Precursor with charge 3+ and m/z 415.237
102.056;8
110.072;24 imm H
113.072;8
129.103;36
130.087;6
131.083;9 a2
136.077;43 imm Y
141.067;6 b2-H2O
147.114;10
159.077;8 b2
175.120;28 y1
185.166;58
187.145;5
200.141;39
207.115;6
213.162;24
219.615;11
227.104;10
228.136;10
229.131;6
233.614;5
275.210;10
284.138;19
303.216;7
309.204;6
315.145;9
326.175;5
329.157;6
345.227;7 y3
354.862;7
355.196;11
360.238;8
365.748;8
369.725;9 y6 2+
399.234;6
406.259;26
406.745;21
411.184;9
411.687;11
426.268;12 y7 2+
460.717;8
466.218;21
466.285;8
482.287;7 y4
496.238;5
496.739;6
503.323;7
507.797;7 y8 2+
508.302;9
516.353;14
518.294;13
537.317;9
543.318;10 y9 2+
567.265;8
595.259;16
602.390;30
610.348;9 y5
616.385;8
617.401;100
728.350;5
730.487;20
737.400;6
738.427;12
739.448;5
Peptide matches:
1) GTAYIKQHGIR [almost certain]
Modifications: none; Molecular formula: C55H90N18O15; Calculated mass: 1242.6833 Da; Cleavages seen: 8 of 10; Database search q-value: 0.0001; Protein: Aldolase-type TIM barrel (DEACI_4105, A0A8S0WIE4); Protein's organism: Acididesulfobacillus acetoxydans; Neutral mass: 1242.689 Da; Residues the ladder does not order: G1-T2, G9-I10

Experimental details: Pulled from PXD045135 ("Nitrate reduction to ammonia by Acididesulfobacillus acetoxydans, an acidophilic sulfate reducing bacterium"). The biological material was derived from Acididesulfobacillus acetoxydans. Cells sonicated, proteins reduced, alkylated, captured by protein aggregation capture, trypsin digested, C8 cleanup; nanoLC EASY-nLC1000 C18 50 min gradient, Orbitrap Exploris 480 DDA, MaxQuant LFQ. Sample details: strain: DSM 29876; material: cells; medium: anoxic basal medium with glycerol and yeast extract; time: mid-exponential phase; treatment: nitrate as electron acceptor (20 mM nitrate). The peptides result from digestion with trypsin. Acquired on Orbitrap Exploris 480 with HCD.